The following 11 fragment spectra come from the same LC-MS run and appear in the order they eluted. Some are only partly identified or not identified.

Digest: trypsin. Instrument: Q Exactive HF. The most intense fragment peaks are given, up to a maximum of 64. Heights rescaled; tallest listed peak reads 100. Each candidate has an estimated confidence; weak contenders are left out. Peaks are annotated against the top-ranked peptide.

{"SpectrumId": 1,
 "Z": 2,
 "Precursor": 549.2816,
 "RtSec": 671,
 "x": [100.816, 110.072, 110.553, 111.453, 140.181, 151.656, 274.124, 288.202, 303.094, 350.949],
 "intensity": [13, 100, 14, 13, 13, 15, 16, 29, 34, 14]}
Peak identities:
274.124	b2
288.202	y2
Peptide candidates:
* C[+57.0215]LKC[+57.0215]FTLR	weak, 45%

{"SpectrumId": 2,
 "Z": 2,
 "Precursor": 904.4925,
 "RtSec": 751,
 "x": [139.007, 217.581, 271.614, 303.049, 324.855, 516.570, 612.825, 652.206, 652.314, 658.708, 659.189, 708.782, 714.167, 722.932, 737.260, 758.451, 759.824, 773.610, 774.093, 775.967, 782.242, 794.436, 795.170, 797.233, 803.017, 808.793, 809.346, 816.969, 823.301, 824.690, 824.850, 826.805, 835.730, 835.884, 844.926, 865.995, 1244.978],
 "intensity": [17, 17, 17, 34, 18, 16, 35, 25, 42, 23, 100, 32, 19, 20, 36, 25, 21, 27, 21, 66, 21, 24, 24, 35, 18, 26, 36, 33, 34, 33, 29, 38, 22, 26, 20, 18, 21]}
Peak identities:
758.451	y7
809.346	b7
Peptide candidates:
* WSAETPHKLQALTLGR	weak, 60%

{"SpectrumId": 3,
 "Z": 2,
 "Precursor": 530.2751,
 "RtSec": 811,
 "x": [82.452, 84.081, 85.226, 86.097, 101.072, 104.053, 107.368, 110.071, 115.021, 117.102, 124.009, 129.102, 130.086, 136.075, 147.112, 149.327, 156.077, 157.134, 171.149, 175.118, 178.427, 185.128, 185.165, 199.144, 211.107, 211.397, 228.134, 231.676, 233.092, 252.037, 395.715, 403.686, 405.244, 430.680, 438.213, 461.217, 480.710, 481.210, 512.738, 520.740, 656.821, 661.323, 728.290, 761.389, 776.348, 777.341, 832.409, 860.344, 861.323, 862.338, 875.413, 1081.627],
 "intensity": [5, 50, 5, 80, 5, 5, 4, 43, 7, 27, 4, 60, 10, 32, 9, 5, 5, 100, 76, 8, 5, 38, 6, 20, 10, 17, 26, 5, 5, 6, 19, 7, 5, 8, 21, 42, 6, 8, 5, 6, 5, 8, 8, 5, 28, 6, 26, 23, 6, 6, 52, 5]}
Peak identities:
84.081	immonium K-NH3
86.097	immonium L/I
129.102	y1-H2O
130.086	y1-NH3
147.112	y1
157.134	a2
185.128	b2
438.213	y7(2+)
661.323	y5
776.348	y6
875.413	y7
Peptide candidates:
* AIVDDRNEK	moderate, 65%

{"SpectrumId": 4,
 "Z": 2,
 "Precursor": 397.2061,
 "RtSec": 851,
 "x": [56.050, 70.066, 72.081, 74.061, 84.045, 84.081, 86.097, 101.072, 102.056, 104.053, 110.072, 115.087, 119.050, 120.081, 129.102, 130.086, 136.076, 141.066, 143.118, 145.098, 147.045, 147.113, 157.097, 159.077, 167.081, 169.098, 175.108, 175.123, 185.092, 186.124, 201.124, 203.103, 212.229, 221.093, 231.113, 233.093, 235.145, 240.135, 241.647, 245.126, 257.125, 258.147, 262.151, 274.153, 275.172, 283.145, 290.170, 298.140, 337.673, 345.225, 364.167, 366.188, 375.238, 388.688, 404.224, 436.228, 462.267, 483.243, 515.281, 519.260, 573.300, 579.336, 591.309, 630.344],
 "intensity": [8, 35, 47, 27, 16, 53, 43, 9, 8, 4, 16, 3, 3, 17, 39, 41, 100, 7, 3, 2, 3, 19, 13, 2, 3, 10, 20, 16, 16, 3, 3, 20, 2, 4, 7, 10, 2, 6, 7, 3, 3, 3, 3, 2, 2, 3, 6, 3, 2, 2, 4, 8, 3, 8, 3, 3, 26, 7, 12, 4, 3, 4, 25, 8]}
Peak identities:
74.061	a1
84.045	immonium E-H2O
86.097	immonium L/I
102.056	immonium E
175.108	a2
185.092	b2-H2O
203.103	b2
245.126	y2-NH3
262.151	y2
375.238	y3
462.267	y4
573.300	y5-H2O
591.309	y5
Peptide candidates:
* TTESLSR	moderate, 65%

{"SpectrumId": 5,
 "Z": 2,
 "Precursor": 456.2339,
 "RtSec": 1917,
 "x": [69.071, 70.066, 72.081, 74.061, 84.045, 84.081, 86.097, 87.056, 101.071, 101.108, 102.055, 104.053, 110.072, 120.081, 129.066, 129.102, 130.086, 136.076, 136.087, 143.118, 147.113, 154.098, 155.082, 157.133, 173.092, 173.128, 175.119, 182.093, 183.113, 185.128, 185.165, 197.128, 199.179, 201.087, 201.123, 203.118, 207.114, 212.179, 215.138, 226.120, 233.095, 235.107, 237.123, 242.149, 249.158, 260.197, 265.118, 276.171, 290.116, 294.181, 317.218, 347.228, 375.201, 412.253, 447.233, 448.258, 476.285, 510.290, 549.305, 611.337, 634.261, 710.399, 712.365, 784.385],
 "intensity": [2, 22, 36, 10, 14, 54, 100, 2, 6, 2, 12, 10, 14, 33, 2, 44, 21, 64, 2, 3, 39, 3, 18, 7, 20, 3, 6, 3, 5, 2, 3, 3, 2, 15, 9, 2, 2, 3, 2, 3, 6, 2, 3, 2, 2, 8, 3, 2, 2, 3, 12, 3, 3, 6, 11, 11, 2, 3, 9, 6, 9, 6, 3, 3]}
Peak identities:
74.061	immonium T
84.045	immonium Q-NH3
84.081	immonium K-NH3
86.097	immonium L/I
101.071	a1
101.108	immonium K
104.053	immonium M
129.102	y1-H2O
130.086	y1-NH3
136.076	immonium Y
147.113	y1
182.093	b2-H2O
207.114	int. AY-CO
233.095	int. TM
235.107	int. AY
237.123	int. YT-CO
260.197	y2
265.118	int. YT
290.116	int. TMG
317.218	y3
447.233	parent-H2O(2+)
448.258	y4
549.305	y5
634.261	b6-H2O
712.365	y6
Peptide candidates:
* QAYTMGIK	strong, 90%
Calculated mass: 910.4582 Da
Precursor mass error: -5.5 ppm
Share of listed intensity explained: 62%

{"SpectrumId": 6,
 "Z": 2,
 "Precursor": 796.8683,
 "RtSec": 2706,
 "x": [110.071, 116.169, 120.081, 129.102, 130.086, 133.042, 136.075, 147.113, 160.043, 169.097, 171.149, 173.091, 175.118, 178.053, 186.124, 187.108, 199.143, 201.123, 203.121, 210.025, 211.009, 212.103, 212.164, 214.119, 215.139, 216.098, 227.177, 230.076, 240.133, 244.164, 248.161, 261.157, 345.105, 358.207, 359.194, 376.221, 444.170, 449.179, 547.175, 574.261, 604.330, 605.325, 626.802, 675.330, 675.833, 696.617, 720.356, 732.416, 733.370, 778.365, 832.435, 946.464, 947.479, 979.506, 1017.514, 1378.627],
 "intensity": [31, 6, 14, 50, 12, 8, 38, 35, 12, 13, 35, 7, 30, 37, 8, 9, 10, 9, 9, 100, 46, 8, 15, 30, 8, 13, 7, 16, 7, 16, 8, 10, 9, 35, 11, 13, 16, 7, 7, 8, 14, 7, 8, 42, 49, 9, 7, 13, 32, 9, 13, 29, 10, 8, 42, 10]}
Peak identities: none made
Peptide candidates: not identified

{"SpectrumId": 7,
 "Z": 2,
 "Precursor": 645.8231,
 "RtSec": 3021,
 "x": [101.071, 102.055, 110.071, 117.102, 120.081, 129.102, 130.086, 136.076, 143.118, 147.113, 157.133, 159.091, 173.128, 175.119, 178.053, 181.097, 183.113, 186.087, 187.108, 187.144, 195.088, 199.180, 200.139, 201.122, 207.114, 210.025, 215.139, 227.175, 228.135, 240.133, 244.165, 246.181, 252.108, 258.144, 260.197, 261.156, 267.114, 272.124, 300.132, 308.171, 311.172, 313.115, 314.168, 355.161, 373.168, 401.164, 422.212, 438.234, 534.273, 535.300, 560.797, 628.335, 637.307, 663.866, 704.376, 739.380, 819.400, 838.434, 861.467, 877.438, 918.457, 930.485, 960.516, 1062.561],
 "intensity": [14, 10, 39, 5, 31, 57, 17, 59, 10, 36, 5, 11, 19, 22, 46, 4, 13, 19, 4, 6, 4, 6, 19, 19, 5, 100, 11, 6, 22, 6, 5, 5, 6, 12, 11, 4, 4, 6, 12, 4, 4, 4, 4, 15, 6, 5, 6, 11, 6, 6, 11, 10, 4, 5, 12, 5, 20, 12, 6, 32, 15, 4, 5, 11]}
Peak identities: none made
Peptide candidates: no peptide assigned

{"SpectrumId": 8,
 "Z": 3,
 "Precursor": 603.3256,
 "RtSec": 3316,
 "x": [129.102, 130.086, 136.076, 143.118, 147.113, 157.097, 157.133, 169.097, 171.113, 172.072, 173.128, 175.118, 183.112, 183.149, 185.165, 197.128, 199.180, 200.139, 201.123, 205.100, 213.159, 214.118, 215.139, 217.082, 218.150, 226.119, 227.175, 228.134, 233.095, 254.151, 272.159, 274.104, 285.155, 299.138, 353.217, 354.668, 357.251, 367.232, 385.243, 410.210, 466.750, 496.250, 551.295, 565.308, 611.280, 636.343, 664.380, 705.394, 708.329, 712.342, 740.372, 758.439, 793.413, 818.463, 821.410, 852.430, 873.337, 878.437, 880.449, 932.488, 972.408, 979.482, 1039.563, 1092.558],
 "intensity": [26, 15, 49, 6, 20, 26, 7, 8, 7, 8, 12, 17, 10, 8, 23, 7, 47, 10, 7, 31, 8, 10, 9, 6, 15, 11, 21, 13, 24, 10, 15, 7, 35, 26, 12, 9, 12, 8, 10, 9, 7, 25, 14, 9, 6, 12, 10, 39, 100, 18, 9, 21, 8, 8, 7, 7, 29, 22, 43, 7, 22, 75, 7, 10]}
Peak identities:
136.076	immonium Y
175.118	y1
254.151	int. ITG-H2O
272.159	int. ITG
354.668	y6(2+)
385.243	int. IITG
496.250	y4
611.280	y5
708.329	y6
821.410	y7
878.437	y8
979.482	y9
1092.558	y10
Peptide candidates:
* ARHTHIITGLPDTYGR	very strong, 98%
Calculated mass: 1806.9489 Da
Precursor mass error: +3.3 ppm
Share of listed intensity explained: 32%

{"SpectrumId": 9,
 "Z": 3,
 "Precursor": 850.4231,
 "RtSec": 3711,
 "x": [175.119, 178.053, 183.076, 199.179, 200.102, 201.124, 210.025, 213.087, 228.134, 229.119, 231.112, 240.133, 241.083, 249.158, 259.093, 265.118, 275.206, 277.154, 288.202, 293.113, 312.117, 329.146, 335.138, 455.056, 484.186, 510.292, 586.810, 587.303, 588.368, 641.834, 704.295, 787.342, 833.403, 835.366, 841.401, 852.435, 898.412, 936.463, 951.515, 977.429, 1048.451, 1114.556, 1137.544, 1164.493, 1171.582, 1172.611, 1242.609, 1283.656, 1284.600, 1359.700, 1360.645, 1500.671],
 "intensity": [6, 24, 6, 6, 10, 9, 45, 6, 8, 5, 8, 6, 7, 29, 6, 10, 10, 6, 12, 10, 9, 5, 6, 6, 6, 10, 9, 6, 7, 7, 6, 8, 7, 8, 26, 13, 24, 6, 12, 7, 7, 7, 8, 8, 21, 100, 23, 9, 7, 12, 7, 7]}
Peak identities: none made
Peptide candidates: no peptide assigned

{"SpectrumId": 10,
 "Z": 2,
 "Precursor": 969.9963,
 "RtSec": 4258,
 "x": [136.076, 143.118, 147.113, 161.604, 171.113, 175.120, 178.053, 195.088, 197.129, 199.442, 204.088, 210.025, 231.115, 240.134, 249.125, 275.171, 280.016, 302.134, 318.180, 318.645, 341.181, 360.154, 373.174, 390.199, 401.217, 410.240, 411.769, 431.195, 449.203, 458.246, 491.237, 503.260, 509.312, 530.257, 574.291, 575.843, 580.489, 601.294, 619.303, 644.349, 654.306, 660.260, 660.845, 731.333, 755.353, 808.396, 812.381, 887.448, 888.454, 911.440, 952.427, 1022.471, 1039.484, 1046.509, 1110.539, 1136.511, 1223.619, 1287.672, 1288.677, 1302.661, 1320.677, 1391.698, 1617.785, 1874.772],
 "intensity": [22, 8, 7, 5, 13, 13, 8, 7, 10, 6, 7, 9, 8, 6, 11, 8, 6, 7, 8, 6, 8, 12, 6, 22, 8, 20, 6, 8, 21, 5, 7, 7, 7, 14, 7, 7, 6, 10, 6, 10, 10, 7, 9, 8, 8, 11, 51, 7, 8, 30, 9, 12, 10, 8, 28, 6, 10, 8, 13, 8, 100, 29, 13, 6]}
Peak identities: none made
Peptide candidates: no confident match

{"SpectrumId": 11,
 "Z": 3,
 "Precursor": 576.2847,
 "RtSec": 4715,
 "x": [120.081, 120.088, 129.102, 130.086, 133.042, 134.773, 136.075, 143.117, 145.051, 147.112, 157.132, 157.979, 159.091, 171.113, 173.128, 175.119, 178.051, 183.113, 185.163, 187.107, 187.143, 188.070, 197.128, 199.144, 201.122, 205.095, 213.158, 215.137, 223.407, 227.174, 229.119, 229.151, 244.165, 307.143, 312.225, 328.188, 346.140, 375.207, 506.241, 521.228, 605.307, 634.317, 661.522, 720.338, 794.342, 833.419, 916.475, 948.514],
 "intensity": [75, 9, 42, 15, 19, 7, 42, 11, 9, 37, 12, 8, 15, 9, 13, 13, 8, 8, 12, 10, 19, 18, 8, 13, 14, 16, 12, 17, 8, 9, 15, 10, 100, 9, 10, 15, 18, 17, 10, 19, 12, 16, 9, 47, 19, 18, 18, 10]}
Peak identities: none made
Peptide candidates: no peptide assigned